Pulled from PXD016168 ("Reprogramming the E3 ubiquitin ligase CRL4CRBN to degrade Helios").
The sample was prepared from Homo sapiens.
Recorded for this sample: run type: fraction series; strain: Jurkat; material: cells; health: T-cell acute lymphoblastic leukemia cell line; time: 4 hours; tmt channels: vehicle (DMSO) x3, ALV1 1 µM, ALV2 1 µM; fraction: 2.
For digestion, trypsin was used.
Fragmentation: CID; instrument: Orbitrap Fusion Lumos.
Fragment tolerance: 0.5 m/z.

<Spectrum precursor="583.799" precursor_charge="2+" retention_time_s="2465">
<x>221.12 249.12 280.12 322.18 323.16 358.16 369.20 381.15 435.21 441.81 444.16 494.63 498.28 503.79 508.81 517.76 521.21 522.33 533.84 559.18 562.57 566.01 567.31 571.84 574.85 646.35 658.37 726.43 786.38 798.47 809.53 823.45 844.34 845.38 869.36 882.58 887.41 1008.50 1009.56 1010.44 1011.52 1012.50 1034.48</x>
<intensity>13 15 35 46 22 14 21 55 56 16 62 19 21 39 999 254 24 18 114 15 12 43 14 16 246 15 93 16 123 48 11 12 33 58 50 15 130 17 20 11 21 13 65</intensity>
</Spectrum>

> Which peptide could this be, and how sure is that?
[+229.1629]-EEAVQTFN
Chance of being right: 99%

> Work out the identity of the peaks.
280.12	y2
381.15	y3
574.85	p-H2O(2+)
658.37	b4
786.38	b5
869.36	b6-H2O
887.41	b6
1034.48	b7

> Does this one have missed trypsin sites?
No missed sites.

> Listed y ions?
y2 and y3.

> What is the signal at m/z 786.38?
Ion b5 is the peak at m/z 786.38: the first 5 residues (EEAVQ), charge 1+.

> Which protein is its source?
Importin-5 (IPO5, O00410), residues 1007 to 1014.